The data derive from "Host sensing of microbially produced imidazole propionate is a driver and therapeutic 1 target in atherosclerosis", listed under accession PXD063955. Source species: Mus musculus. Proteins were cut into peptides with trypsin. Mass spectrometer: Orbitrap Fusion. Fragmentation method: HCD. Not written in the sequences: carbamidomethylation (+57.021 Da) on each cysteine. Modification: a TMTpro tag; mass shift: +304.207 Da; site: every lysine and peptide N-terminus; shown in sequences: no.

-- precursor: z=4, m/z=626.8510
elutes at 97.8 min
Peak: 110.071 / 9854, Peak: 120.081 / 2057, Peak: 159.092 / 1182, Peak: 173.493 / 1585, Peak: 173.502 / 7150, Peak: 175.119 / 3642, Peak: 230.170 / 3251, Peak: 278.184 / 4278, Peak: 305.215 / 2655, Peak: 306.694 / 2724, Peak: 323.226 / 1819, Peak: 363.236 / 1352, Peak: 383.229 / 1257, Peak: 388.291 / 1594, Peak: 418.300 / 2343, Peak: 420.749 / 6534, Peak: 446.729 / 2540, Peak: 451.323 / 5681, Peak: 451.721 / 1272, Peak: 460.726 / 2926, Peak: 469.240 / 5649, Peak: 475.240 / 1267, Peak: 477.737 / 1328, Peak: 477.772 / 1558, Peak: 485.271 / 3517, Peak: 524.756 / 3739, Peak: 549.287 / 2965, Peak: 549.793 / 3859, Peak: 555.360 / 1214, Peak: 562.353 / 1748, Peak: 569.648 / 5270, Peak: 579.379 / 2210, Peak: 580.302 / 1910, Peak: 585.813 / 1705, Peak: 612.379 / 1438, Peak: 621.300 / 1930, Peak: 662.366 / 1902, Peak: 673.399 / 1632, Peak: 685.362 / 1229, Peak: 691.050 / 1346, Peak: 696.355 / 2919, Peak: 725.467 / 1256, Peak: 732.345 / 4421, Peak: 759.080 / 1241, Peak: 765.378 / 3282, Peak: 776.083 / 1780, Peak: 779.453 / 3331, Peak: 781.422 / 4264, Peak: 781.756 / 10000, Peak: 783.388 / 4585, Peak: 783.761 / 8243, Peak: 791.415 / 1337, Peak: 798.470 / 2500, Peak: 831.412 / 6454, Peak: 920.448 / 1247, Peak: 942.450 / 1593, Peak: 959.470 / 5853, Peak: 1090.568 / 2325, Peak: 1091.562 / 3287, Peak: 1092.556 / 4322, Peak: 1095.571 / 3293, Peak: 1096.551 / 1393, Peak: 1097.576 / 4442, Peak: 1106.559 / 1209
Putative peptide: EVEERPDKDFAEK (confident, 99%)
Elemental formula: C92[13C]21H181N21[15N]6O35; Explained intensity: 16%; Bonds covered: 7 of 12; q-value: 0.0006; Observed mass: 2503.375 Da; Stretches of unproven order: V2-E3, P6-D7, K8-D9, F10-E12
Matched peaks: 451.323 = y1; 798.470 = y4; 673.399 = y6^2; 779.453 = y8^2; 691.050 = y12^3; 662.366 = b3; 791.415 = b4; 580.302 = b7^2; 569.648 = b9^3; 685.362 = b12^3; 562.353 = y2-H2O; 120.081 = imm F; 305.215 = whole tag
Probable second peptide in the scan: DEFSHQVQEWNR [z=3] - 175.119 = y1; 475.240 = y3; 549.287 = b2; 696.355 = b3; 732.345 = y5; 783.388 = b4; 831.412 = y6; 920.448 = b5; 959.470 = y7